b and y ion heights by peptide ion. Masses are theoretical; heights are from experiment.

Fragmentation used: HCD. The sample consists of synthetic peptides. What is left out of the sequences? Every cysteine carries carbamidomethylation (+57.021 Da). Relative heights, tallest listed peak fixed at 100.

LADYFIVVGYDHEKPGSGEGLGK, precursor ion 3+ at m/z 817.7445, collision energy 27
peak(864.931, 100) y(17)++
peak(921.473, 88) y(18)++
peak(995.007, 69) y(19)++
peak(765.863, 66) y(15)++
peak(815.397, 63) y(16)++
peak(1134.053, 49) y(21)++
peak(300.155, 45) b(3)+
peak(801.410, 27) y(9)+
peak(610.287, 26) b(5)+
peak(185.128, 25) b(2)+
peak(1076.539, 22) y(20)++
peak(1169.571, 15) y(22)++
peak(463.219, 11) b(4)+
peak(723.371, 11) b(6)+
peak(737.352, 10) y(14)++
peak(598.307, 8) y(12)++
peak(822.440, 8) b(7)+
peak(929.505, 7) y(10)+
peak(374.240, 6) y(4)+
peak(204.134, 4) y(2)+
peak(1195.607, 4) y(12)+
peak(655.820, 4) y(13)++
peak(1058.548, 3) y(11)+
peak(1530.718, 3) y(15)+
peak(560.304, 3) y(6)+
peak(401.209, 2) y(9)++
peak(704.357, 2) y(8)+
peak(1310.634, 2) y(13)+
peak(1629.787, 2) y(16)+
peak(465.256, 2) y(10)++
peak(1068.008, 2) b(20)++
peak(1124.550, 1) b(21)++
peak(978.529, 1) b(9)+
peak(647.336, 1) y(7)+
peak(317.218, 1) y(3)+

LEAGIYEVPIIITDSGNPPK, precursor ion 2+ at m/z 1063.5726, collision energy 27
peak(1251.694, 100) y(12)+
peak(371.193, 20) b(4)+
peak(875.451, 17) b(8)+
peak(1642.869, 17) y(15)+
peak(341.218, 14) y(3)+
peak(1350.763, 13) y(13)+
peak(484.277, 13) b(5)+
peak(1479.805, 13) y(14)+
peak(776.383, 10) b(7)+
peak(928.473, 9) y(9)+
peak(815.389, 7) y(8)+
peak(599.315, 7) y(6)+
peak(243.134, 6) b(2)+
peak(647.340, 6) b(6)+
peak(1041.557, 6) y(10)+
peak(314.171, 4) b(3)+
peak(714.342, 2) y(7)+
peak(244.166, 2) y(2)+
peak(1154.642, 2) y(11)+
peak(626.351, 2) y(12)++
peak(512.283, 1) y(5)+
peak(972.504, 1) b(9)+
peak(455.261, 1) y(4)+
peak(1198.672, 1) b(11)+
peak(147.113, 1) y(1)+
peak(1755.953, 1) y(16)+

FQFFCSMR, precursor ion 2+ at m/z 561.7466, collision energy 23
peak(847.359, 100) y(6)+
peak(276.134, 57) b(2)+
peak(553.222, 27) y(4)+
peak(700.291, 23) y(5)+
peak(423.203, 10) b(3)+
peak(488.212, 7) y(7)++
peak(393.191, 4) y(3)+
peak(424.183, 3) y(6)++
peak(975.418, 2) y(7)+
peak(175.119, 1) y(1)+
peak(570.271, 1) b(4)+
peak(306.159, 1) y(2)+
peak(730.302, 1) b(5)+
peak(350.649, 1) y(5)++

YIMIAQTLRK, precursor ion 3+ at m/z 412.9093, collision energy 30
peak(480.787, 100) y(8)++
peak(716.441, 78) y(6)+
peak(415.266, 31) y(7)++
peak(358.724, 25) y(6)++
peak(517.346, 23) y(4)+
peak(537.329, 21) y(9)++
peak(645.404, 21) y(5)+
peak(277.155, 17) b(2)+
peak(829.525, 15) y(7)+
peak(147.113, 8) y(1)+
peak(416.298, 6) y(3)+
peak(408.195, 3) b(3)+
peak(960.566, 3) y(8)+
peak(303.214, 3) y(2)+
peak(592.316, 3) b(5)+
peak(323.206, 2) y(5)++
peak(259.176, 2) y(4)++

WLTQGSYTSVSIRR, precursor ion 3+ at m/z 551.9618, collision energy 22
peak(677.857, 100) y(12)++
peak(300.171, 18) b(2)+
peak(734.399, 15) y(13)++
peak(563.304, 15) y(10)++
peak(627.333, 14) y(11)++
peak(401.218, 3) b(3)+
peak(534.793, 2) y(9)++
peak(529.277, 1) b(4)+
peak(491.277, 1) y(8)++
peak(175.119, 1) y(1)+
peak(409.746, 1) y(7)++
peak(740.383, 1) b(13)++
peak(359.222, 1) y(6)++
peak(266.172, 1) y(4)++
peak(673.330, 1) b(6)+
peak(586.298, 1) b(5)+
peak(315.706, 1) y(5)++

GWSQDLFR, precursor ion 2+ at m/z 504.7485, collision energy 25
peak(765.389, 100) y(6)+
peak(244.108, 50) b(2)+
peak(550.298, 16) y(4)+
peak(678.357, 16) y(5)+
peak(435.271, 7) y(3)+
peak(322.187, 6) y(2)+
peak(383.198, 5) y(6)++
peak(175.119, 4) y(1)+
peak(331.140, 3) b(3)+
peak(476.238, 3) y(7)++
peak(687.310, 1) b(6)+
peak(339.682, 1) y(5)++
peak(574.226, 1) b(5)+
peak(834.378, 1) b(7)+
peak(459.199, 1) b(4)+

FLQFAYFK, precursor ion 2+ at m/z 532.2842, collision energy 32
peak(803.409, 100) y(6)+
peak(675.350, 81) y(5)+
peak(294.181, 50) y(2)+
peak(457.245, 41) y(3)+
peak(261.160, 38) b(2)+
peak(528.282, 38) y(4)+
peak(147.113, 32) y(1)+
peak(916.493, 28) y(7)+
peak(389.218, 10) b(3)+
peak(402.208, 5) y(6)++

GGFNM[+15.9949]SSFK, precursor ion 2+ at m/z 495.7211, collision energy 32
peak(729.324, 100) y(6)+
peak(468.245, 51) y(4)+
peak(147.113, 44) y(1)+
peak(615.281, 43) y(5)+
peak(262.119, 26) b(3)+
peak(294.181, 26) y(2)+
peak(438.700, 26) y(7)++
peak(381.213, 23) y(3)+
peak(115.050, 13) b(2)+
peak(876.392, 10) y(7)+
peak(365.165, 8) y(6)++
peak(376.162, 3) b(4)+
peak(523.197, 3) b(5)+
peak(467.210, 3) y(8)++
peak(308.144, 1) y(5)++
peak(610.229, 1) b(6)+